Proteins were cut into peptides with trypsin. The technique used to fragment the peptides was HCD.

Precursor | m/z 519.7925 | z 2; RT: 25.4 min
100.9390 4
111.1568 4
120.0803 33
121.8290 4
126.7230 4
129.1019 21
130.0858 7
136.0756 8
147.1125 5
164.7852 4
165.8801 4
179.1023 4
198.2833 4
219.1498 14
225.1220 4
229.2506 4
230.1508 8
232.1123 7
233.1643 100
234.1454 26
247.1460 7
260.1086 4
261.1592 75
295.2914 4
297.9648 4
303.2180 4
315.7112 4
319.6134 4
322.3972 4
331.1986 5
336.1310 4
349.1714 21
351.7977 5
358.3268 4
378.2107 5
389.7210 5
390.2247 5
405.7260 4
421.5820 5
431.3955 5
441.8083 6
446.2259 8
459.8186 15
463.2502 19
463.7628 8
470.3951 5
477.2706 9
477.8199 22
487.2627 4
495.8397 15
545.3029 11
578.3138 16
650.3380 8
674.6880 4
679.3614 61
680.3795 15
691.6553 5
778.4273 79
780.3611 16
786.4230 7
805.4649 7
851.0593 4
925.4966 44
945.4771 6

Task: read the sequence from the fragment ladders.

The neutral mass calculated from the precursor m/z 519.7925 and charge 2+ is 1037.570 Da.

y series, C-terminal residue first, counted from water plus a proton (19.018):
y1 147.1125: +128.0947 = K
y2 234.1454: +87.0329 = S
y3 349.1714: +115.0260 = a mass that would fit D
y4 477.2706: +128.0992 = K
y5 578.3138: +101.0432 = T
y6 679.3614: +101.0476 = T
y7 778.4273: +99.0659 = V
y8 925.4966: +147.0693 = F
From the last y ion up to MH+: 113.08 = L/I

These steps get as far as LFVTTK[115.0260 Da]SK, leaving the gaps open. L stands for leucine or isoleucine, which have the same mass.

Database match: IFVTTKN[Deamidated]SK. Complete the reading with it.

N[Deamidated] accounts for the 115.0260 gap (calc. 115.027).
Calculated mass 1037.576 Da; observed 1037.570 Da.

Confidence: 99%
Annotated peaks: 120.0803 Imm-F, 129.1019 y1-18, 130.0858 y1-17, 147.1125 y1, 219.1498 internal FV-28, 230.1508 internal TK, 233.1643 a2, 234.1454 y2, 247.1460 internal FV, 261.1592 b2, 331.1986 internal TTK, 349.1714 y3, 389.7210 y7^2, 446.2259 internal TTKN[Deamidated], 463.2502 y8^2, 477.2706 y4, 578.3138 y5, 679.3614 y6, 778.4273 y7, 925.4966 y8